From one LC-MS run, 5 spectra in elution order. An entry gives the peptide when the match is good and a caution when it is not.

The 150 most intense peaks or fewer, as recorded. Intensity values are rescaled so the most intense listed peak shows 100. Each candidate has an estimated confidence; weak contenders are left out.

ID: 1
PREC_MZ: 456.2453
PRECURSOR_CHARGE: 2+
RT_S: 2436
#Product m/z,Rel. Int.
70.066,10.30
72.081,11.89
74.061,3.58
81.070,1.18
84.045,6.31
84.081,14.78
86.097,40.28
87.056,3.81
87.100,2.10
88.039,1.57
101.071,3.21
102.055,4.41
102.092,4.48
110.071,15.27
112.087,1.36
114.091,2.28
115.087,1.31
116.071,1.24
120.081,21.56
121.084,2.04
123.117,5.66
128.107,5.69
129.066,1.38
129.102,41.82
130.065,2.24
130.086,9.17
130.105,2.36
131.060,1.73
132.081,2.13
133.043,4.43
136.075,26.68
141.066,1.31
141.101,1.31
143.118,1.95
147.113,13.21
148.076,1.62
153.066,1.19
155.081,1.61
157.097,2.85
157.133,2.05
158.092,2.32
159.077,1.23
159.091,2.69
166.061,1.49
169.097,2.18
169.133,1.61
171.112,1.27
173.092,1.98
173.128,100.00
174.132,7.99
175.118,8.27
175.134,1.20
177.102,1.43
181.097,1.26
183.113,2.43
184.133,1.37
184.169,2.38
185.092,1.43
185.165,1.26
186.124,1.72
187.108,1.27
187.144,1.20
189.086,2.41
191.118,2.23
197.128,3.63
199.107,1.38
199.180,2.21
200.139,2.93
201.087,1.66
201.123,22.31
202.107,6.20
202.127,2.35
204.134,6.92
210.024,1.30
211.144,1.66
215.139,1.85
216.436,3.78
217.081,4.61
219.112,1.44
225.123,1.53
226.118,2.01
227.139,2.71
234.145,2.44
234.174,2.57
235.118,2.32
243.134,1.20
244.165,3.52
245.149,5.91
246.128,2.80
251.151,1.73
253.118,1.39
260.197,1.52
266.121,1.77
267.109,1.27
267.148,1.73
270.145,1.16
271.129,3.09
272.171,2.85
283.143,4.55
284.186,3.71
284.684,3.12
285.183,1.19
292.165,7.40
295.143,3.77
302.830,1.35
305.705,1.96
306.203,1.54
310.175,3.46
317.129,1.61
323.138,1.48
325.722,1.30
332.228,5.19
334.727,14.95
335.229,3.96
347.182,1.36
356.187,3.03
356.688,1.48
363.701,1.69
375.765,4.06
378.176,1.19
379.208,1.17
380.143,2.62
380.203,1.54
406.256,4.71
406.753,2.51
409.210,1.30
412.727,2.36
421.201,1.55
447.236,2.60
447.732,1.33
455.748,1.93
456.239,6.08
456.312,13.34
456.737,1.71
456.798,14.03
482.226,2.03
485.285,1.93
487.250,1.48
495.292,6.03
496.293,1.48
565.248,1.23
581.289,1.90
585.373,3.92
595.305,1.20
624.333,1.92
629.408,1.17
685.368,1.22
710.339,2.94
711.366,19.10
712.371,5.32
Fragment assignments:
mz,ion
173.128,a2
129.102,y1-18
86.097,immonium L/I
136.075,immonium Y
201.123,b2
711.366,y6
84.081,immonium K-17
147.113,y1
130.086,y1-17
174.132,a2 M+1
292.165,internal-YK
204.134,y2
84.045,immonium E-18
495.292,y4
712.371,y6 M+1
332.228,y3
217.081,internal-SE
102.055,immonium E
356.187,y6^2+
380.143,internal-SEY
447.236,prec-18^2+
183.113,b2-18
189.086,internal-SE-28
412.727,y7^2+
130.105,y1-18 M+1
202.127,b2 M+1
87.100,immonium L/I M+1
624.333,y5
186.124,y2-18
356.688,y6^2+ M+1
496.293,y4 M+1
347.182,y6-18^2+
447.732,prec-17^2+
187.108,y2-17
175.134,a2 M+2
270.145,b3-18
Proposed peptide: SLSEYKGK - 0.99
From protein: Peroxiredoxin-1 (Prdx1, P35700)
Protein's organism: Mus musculus
Stretches of unproven order: none

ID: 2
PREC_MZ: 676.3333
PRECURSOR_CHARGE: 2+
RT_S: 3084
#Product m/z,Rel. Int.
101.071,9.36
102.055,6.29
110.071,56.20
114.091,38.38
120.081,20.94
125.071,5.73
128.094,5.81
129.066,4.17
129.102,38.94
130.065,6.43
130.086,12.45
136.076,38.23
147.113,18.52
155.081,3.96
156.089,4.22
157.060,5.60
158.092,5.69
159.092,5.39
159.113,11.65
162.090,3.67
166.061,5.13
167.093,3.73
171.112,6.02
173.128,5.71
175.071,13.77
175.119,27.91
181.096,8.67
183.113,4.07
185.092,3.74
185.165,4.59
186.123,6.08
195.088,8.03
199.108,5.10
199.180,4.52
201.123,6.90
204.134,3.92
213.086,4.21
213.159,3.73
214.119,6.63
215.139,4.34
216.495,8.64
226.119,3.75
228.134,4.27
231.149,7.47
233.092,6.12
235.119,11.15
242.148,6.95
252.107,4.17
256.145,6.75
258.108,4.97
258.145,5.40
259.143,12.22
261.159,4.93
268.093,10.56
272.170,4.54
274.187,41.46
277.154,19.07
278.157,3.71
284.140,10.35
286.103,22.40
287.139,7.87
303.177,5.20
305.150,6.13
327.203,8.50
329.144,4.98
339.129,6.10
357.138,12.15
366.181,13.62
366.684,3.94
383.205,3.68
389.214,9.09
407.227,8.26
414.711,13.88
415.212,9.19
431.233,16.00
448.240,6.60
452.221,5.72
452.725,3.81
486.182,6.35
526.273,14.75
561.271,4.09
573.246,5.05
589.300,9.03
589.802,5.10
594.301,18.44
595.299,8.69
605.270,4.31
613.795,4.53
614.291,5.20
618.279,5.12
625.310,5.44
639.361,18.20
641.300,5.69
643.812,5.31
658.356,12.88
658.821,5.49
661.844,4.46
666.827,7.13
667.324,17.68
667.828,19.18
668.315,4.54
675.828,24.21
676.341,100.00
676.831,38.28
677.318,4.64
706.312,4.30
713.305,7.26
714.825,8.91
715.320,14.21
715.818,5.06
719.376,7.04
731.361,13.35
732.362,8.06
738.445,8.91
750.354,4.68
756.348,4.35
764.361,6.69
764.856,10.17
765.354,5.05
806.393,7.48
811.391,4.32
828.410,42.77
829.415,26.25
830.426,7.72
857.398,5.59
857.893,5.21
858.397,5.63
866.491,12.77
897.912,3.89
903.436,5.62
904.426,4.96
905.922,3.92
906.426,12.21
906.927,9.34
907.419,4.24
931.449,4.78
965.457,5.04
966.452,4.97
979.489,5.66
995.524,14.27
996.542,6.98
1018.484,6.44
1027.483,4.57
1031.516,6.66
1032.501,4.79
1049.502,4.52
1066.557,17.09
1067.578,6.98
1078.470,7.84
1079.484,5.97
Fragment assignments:
mz,ion
110.071,immonium H
274.187,y2
175.119,y1
286.103,b2
667.828,prec-18^2+ M+1
639.361,y5
667.324,prec-18^2+
1066.557,y9
526.273,y4
995.524,y8
866.491,y7
357.138,b3
268.093,b2-18
101.071,immonium Q
389.214,y3
589.300,y10-17^2+
1078.470,b9
713.305,b6
486.182,b4
102.055,immonium E
339.129,b3-18
158.092,y1-17
589.802,y10-17^2+ M+1
329.144,a3
258.108,a2
Proposed peptide: [Acetyl]-DQAEQVLHDVR - 0.70

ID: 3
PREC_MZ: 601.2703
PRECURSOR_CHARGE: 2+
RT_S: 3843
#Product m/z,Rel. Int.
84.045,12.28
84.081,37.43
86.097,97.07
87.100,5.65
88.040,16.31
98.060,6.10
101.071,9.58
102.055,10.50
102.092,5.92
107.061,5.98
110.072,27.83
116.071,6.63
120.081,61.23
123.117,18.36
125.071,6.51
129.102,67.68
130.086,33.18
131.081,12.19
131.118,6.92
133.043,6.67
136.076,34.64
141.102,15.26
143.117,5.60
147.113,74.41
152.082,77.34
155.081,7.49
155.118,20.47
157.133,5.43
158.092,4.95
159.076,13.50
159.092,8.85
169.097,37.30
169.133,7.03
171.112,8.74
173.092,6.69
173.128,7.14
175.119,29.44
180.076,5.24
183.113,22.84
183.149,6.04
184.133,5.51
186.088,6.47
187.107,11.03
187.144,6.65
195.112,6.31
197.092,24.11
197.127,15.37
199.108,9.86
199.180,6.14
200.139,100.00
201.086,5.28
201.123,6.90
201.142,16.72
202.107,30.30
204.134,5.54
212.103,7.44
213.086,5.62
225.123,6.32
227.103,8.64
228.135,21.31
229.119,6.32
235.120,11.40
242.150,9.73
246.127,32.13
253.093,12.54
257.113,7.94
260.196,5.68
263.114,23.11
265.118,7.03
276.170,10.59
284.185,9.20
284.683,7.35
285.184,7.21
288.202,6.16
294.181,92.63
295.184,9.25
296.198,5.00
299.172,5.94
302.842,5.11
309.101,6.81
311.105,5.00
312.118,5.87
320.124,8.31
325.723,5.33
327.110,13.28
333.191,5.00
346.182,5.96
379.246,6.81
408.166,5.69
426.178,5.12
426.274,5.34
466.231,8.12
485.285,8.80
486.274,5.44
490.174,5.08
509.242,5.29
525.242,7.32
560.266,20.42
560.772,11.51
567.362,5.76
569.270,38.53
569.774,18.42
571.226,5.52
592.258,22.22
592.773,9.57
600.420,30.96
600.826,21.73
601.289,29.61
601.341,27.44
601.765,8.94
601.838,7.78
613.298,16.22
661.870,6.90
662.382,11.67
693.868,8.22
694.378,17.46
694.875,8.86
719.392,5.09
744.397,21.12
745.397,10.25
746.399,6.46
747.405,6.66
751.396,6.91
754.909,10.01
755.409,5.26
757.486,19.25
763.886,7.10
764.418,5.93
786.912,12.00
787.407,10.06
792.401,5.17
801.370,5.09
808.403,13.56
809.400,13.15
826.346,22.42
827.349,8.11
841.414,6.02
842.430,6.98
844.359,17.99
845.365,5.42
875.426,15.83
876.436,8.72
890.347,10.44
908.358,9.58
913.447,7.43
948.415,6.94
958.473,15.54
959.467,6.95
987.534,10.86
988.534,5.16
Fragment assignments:
mz,ion
294.181,y2
152.082,a1
147.113,y1
129.102,y1-18
120.081,immonium F
569.270,prec-64^2+
84.081,immonium K-17
136.076,immonium Y
130.086,y1-17
110.072,immonium H
263.114,b2-64
592.258,prec-18^2+
569.774,prec-64^2+ M+1
844.359,b7-64
88.040,immonium D
613.298,y5
875.426,y7
958.473,y8-64
327.110,b2
276.170,y2-18
890.347,b7-18
908.358,b7
295.184,y2 M+1
876.436,y7 M+1
320.124,internal-FGD
466.231,y4
525.242,b4-64
309.101,b2-18
571.226,b4-18
845.365,b7-64 M+1
180.076,b1
426.178,b3-64
490.174,b3
Proposed peptide: [Acetyl]-HM[Oxidation]YVFGDFK - 0.85
From protein: Endoplasmic reticulum resident protein 44 (Erp44, Q9D1Q6)
Protein's organism: Mus musculus
Stretches of unproven order: G6-D7

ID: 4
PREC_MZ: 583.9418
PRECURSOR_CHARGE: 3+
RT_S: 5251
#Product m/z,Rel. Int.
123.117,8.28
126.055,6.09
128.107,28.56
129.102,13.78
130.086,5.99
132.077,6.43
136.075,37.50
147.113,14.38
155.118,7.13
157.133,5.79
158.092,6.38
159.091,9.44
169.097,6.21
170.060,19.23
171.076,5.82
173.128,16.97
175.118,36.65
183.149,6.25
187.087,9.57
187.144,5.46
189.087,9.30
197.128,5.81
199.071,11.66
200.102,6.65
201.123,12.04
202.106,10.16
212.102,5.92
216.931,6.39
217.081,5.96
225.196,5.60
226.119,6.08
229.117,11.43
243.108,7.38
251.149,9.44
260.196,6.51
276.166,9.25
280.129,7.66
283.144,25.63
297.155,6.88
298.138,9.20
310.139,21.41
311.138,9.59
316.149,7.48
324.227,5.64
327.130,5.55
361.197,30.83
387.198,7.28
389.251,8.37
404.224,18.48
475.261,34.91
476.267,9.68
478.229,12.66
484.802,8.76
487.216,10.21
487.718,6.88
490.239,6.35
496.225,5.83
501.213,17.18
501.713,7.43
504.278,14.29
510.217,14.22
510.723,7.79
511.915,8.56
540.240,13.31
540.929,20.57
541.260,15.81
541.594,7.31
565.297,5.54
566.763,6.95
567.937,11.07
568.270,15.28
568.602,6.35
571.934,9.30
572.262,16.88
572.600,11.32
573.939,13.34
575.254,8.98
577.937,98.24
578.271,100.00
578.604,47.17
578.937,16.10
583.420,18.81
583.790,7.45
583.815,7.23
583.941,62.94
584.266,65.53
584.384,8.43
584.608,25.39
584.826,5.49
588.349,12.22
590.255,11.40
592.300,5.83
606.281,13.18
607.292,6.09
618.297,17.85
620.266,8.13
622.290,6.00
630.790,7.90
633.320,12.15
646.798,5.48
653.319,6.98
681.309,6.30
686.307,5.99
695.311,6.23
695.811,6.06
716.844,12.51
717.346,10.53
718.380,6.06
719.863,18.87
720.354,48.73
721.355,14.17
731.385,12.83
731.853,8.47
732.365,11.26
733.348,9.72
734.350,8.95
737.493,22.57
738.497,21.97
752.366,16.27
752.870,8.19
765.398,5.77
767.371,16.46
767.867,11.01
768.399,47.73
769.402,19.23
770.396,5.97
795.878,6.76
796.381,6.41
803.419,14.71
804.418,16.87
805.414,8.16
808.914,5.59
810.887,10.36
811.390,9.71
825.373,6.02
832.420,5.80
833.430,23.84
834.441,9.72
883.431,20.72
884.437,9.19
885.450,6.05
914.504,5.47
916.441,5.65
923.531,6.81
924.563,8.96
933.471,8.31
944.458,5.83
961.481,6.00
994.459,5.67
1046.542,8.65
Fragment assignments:
mz,ion
578.271,prec-18^3+ M+1
577.937,prec-18^3+
583.941,prec^3+
578.604,prec-18^3+ M+2
175.118,y1
361.197,y2
540.929,y14^3+
618.297,y4
767.371,y13^2+
578.937,prec-18^3+ M+3
541.260,y14^3+ M+1
731.385,y5
199.071,b2-18
590.255,y9^2+
767.867,y13^2+ M+1
810.887,y14^2+
811.390,y14^2+ M+1
159.091,immonium W
189.087,a2
511.915,y13^3+
731.853,y12^2+
541.594,y14^3+ M+2
158.092,y1-17
490.239,y3
217.081,b2
324.227,internal-LIP
327.130,b4-18
646.798,y10^2+
Proposed peptide: ESAGLIPSPELQEWR plus a calcium ion in place of two protons (+37.947 Da), site not determined - 0.90
From protein: 55 kDa erythrocyte membrane protein (Mpp1, P70290)
Protein's organism: Mus musculus

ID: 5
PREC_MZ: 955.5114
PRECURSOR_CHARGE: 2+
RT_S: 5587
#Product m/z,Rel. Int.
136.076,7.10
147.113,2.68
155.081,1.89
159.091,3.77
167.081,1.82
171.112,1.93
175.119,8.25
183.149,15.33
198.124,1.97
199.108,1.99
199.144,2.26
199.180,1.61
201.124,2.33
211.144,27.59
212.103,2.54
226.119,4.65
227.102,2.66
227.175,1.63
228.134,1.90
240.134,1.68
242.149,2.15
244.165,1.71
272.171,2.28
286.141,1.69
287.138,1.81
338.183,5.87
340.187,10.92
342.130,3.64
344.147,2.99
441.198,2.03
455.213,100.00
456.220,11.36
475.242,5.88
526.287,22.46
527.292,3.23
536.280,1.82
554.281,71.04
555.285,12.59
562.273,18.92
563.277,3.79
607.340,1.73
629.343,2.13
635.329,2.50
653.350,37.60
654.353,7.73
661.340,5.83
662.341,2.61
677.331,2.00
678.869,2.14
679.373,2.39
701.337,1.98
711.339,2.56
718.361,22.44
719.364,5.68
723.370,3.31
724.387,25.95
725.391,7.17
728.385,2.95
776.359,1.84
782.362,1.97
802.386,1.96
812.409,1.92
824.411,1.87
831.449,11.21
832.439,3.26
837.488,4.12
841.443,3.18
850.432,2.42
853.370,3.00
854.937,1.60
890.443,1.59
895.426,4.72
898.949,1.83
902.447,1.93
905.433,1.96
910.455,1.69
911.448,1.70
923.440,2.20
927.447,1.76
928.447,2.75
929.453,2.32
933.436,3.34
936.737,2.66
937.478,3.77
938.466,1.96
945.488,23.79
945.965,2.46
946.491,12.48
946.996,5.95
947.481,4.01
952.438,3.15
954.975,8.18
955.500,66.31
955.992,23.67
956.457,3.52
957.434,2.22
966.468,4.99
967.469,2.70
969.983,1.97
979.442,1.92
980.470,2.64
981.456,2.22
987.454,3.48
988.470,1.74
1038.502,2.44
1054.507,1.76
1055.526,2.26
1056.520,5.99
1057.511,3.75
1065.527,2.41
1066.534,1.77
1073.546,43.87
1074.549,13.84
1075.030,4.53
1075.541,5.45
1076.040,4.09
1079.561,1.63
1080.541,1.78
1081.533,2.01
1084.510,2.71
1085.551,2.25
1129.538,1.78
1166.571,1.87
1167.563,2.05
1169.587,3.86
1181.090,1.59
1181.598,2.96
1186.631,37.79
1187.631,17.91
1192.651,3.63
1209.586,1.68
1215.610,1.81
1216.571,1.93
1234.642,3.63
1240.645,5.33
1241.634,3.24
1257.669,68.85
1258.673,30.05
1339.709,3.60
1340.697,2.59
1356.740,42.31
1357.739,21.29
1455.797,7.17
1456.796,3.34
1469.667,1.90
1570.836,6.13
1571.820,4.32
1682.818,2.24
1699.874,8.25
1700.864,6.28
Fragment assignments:
mz,ion
455.213,b4
554.281,b5
1257.669,y11
1073.546,y9
1356.740,y12
1186.631,y10
653.350,b6
1258.673,y11 M+1
211.144,b2
724.387,b7
945.488,y8
526.287,a5
718.361,y6
1357.739,y12 M+1
562.273,y4
1187.631,y10 M+1
183.149,a2
1074.549,y9 M+1
555.285,b5 M+1
946.491,y8 M+1
456.220,b4 M+1
831.449,y7
340.187,b3
175.119,y1
1699.874,y15
654.353,b6 M+1
725.391,b7 M+1
1455.797,y13
136.076,immonium Y
1700.864,y15 M+1
1570.836,y14
1056.520,y9-17
475.242,y3
338.183,y2
661.340,y5
719.364,y6 M+1
1240.645,y11-17
563.277,y4 M+1
1192.651,b11
1339.709,y12-17
1456.796,y13 M+1
527.292,a5 M+1
841.443,y15-18^2+
344.147,internal-EDV
662.341,y5 M+1
679.373,y12^2+ M+1
199.144,internal-VV
242.149,internal-LQ
678.869,y12^2+
629.343,y11^2+
701.337,y6-17
171.112,internal-VA
228.134,internal-NL
Proposed peptide: [Delta:H(2)C(2)]-IAEDVVALQNLGVSHYR - 0.90
From protein: Lactase/phlorizin hydrolase (Lct, F8VPT3)
Protein's organism: Mus musculus
Stretches of unproven order: I1-A2

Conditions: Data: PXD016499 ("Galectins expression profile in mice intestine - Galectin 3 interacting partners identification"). The sample is from Mus musculus. Sample details: strain: C57BL/6; material: jejunum enterocytes. Protease for the digest: trypsin. Dissociation method: HCD.